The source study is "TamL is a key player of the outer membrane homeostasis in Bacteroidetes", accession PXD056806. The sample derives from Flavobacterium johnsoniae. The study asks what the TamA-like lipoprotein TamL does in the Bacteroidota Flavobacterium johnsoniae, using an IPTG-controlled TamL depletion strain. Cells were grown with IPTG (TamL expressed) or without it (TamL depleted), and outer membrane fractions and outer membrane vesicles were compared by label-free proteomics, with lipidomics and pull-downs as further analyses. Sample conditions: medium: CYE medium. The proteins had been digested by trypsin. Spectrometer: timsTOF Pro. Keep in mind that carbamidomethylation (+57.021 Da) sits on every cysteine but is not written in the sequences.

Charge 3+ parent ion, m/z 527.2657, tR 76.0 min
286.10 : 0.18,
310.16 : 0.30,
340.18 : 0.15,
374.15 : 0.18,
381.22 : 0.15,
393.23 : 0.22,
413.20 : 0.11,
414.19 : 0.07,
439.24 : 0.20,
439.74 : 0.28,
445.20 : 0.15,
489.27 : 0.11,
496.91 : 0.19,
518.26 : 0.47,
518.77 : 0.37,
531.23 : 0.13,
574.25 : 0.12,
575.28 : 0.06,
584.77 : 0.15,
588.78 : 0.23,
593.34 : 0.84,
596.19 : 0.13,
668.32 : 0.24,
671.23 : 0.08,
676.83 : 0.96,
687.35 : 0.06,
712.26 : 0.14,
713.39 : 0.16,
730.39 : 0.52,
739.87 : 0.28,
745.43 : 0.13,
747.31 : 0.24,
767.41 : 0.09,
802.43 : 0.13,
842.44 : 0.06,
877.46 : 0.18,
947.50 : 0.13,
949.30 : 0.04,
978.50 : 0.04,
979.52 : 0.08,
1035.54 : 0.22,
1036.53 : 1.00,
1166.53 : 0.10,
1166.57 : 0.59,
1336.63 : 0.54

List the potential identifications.
NLWMGTFHSIFAR (99%)

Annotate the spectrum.
676.83 y11^2
593.34 y5
1166.57 y10
730.39 y6
518.26 y9^2
668.32 y11-NH3^2
393.23 y3
1035.54 y9
439.24 y7^2
877.46 y7
489.27 y4-NH3
575.28 y10-NH3^2
978.50 y8

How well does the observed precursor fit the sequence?
Referenced to the computed m/z of 527.2661, the error is -0.8 ppm.

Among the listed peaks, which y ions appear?
y3, y5, y6, y7, y8, y9, y10 and y11.